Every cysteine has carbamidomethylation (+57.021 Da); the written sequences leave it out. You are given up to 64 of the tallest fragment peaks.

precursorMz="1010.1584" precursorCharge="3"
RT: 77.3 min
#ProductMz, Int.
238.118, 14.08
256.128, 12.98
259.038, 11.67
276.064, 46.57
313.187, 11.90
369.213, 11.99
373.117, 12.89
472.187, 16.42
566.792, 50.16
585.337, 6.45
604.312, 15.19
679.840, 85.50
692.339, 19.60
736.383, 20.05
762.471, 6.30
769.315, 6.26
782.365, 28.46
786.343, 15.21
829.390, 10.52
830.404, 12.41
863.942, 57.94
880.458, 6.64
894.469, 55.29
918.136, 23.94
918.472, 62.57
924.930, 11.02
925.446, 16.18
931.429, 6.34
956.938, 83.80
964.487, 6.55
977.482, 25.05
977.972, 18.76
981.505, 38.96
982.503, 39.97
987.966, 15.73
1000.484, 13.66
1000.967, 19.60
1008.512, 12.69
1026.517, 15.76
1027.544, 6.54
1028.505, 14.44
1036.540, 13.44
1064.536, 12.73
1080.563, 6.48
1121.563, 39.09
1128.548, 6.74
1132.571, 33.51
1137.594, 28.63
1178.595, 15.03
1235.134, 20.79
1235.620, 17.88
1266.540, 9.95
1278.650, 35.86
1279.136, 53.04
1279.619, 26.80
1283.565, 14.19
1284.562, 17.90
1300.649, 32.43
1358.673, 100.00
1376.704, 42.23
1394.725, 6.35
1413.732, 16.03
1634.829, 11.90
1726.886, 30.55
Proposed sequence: DCPVSNINNSSIPSALPEPMTASEAAARK with an M+1 precursor
Confidence: probable
PTMs: only the fixed ones; Elemental formula: C125H207N37O46S2; Cleavages seen: 10 of 28; Protein: BMP-2-inducible protein kinase (BMP2K, Q9NSY1); Protein positions: 322-350; Organism: Homo sapiens; Order not fixed by the main ion series: D1-C2, N6-I7, N9-I12, P13-A15, P17-E18, P19-K29
Interpreted peaks: {"1132.571": "y11", "566.792": "y11^2", "1358.673": "y13", "679.840": "y13^2", "736.383": "y14^2", "1726.886": "y17", "863.942": "y17^2", "1064.536": "y21^2", "1121.563": "y22^2", "1235.134": "y24^2", "1278.650": "y25^2", "1376.704": "y27^2", "918.136": "y27^3", "276.064": "b2", "373.117": "b3", "472.187": "b4", "786.343": "b7", "769.315": "b7-NH3", "1283.565": "b12-H2O", "1284.562": "b12-NH3", "238.118": "internal PSA-H2O", "256.128": "internal PSA", "369.213": "internal IPSA", "918.472": "y27^3 13C"}

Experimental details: This one is from Homo sapiens. Experimental condition: strain: U2OS; treatment: hydroxyurea; time: 2 h; extract: His10-SUMO-2 conjugate purification (denaturing). Peptides were produced with trypsin as the protease. These are HCD spectra.